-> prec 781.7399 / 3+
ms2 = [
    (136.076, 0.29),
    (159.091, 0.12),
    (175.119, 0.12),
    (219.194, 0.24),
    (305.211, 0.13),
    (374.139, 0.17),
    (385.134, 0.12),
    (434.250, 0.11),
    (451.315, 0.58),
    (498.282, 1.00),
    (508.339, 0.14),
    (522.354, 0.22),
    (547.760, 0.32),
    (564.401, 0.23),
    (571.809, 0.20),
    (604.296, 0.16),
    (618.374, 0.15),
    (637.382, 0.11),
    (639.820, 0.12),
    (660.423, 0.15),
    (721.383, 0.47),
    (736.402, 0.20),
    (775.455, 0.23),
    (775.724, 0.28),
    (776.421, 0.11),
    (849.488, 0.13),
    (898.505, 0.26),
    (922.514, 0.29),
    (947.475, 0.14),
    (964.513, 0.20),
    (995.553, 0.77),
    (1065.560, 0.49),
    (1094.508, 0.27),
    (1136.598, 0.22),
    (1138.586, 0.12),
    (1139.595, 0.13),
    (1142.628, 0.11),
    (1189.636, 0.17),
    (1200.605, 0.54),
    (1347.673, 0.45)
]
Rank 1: [iTRAQ8plex]-EALCPEM[Oxidation]LATDLADYLVR
P(correct): 98%
Molecular formula: C95[13C]7H167N24[15N]O33S2
Precursor mass error: +7.4 ppm
Protein: Argininosuccinate lyase (PHATRDRAFT_34526, B7FV31)
Organism: Phaeodactylum tricornutum
Measured neutral mass: 2342.198 Da
Residues whose order the peaks leave open: A2-L3, P5-E6, A13-V17
Assigned peaks: immonium Y at 136.076, y1 at 175.119, whole tag at 305.211, int. PEM[Oxidation] at 374.139, b1 at 434.250, b3 at 618.374, b4 at 721.383, y6 at 736.402, p-H2O+++ at 775.724, y7 at 849.488, b6 at 947.475, y8 at 964.513, y9 at 1065.560, b7 at 1094.508, y10 at 1136.598

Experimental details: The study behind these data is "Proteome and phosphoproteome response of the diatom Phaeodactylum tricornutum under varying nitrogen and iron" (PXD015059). The sample was taken from Phaeodactylum tricornutum. The sample: material: cells. Protease used: trypsin. Instrument | LTQ Orbitrap Velos.